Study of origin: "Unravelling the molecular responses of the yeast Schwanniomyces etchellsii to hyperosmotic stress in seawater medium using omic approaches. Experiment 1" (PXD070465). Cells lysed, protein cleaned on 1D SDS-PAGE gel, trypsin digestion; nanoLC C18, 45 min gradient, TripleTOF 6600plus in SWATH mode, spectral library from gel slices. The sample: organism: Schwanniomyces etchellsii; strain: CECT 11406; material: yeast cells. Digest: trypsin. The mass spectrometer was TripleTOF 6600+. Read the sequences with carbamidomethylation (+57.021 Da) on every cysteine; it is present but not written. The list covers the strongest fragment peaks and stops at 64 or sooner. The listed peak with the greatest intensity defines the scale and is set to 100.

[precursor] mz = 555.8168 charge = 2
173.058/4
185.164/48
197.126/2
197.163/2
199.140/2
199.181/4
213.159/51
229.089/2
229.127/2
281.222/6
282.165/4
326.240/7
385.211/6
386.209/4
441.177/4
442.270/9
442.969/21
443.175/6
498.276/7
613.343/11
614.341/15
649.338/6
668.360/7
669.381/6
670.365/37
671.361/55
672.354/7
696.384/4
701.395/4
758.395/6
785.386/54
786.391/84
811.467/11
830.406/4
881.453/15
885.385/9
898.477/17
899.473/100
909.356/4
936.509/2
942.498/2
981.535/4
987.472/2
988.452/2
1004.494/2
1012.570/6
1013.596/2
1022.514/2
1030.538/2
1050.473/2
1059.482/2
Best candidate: VLIDGPNVQR
Confidence: almost certain, 99%
Close rivals: nothing close
Mods: none; Elemental formula: C48H83N15O15; Monoisotopic mass: 1109.6193 Da; Precursor neutral mass: 1109.619 Da; Order not shown by the fragments: V1-L2, P6-Q9
Peaks accounted for: 185.164 = a2, 213.159 = b2, 326.240 = b3, 498.276 = y4-H2O, 613.343 = y5, 670.365 = y6, 785.386 = y7, 881.453 = y8-NH3, 898.477 = y8, 936.509 = b9